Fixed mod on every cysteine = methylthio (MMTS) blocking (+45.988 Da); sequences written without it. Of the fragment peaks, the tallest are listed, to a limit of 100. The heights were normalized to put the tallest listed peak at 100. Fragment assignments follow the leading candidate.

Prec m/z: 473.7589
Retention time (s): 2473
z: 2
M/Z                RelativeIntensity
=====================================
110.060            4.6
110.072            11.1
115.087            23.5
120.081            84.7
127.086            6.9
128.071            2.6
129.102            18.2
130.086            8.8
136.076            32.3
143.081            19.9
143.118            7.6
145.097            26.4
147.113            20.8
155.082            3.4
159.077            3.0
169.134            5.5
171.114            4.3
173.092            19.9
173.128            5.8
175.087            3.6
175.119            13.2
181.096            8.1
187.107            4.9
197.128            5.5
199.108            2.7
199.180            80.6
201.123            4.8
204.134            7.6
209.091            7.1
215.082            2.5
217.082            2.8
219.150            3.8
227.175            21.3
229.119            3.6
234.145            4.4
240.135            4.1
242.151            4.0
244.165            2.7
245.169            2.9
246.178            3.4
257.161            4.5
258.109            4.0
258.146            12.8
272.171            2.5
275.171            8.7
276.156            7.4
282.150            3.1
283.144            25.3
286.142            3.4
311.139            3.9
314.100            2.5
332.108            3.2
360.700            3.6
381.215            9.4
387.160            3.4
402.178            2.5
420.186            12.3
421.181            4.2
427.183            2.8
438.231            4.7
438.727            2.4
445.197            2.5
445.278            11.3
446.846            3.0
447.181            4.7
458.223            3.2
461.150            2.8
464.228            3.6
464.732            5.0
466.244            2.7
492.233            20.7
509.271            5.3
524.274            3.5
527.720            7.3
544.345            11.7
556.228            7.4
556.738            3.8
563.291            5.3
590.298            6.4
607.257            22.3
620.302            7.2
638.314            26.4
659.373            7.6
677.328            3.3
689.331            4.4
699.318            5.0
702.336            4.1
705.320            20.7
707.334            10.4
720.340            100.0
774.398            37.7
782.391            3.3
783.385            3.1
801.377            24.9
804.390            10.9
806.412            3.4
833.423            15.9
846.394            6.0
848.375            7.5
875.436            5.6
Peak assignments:
147.11 y1 +K
276.16 y2 +E
492.23 y4 +SE
607.26 y5 +D
720.34 y6 +L
833.42 y7 +I
227.18 b2 +LI
129.10 y1-H2O
130.09 y1-NH3
258.15 y2-H2O
702.34 y6-H2O
782.39 b7-H2O
199.18 a2
314.10 internal DSE-H2O
332.11 internal DSE
461.15 internal DSEE
Peptide: LILDSEEK
Chance of being right: 99%
PTMs: none; Precursor mass error: +1.4 ppm; Bond coverage: 6 of 7; Precursor neutral mass: 945.503 Da

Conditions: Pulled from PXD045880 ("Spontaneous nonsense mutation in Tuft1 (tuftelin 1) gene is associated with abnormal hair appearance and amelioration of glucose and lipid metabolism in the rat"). The sample analysed here came from Rattus norvegicus. Sample conditions: strain: BXH6 recombinant inbred; material: liver; genotype: Tuft1 nonsense mutant. The digest was prepared with trypsin. How were the spectra acquired? On Orbitrap Exploris 480, using HCD.